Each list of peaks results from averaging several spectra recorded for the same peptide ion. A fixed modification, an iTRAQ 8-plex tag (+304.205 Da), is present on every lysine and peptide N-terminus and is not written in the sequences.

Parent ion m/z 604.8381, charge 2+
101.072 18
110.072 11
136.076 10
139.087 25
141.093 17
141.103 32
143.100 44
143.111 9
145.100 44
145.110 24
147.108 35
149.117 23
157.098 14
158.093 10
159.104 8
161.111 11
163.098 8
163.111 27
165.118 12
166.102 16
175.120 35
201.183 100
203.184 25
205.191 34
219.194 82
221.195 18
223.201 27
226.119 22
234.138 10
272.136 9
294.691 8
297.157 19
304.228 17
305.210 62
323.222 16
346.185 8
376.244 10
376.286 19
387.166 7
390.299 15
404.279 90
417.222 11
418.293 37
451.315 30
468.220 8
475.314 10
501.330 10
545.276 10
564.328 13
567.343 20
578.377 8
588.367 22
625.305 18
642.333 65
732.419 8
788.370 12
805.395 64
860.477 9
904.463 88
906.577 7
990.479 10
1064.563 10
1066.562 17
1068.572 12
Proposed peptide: VYPQAGNR - 0.99
PTMs: only the fixed ones; Formula: C46[13C]7H85N16[15N]O15; Intensity explained: 32%; Bond coverage: 6 of 7; Protein: Imidazole glycerol phosphate synthase subunit HisH (hisH, P60595); Position in protein: 121-128; Organism: Escherichia coli
Matched peaks: y1 = 175.120; y3 = 346.185; y4 = 417.222; y5 = 545.276; y6 = 642.333; y7 = 805.395; b1 = 404.279; b2 = 567.343; y1-NH3 = 158.093; y2-NH3 = 272.136; y6-NH3 = 625.305; y7-NH3 = 788.370; a1 = 376.286; int(PQA) = 297.157; int(PQAGN) = 468.220; imm. Q = 101.072; imm. Y = 136.076; tag ion = 305.210

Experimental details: Sample from Escherichia coli. The peptide ions were fragmented by HCD.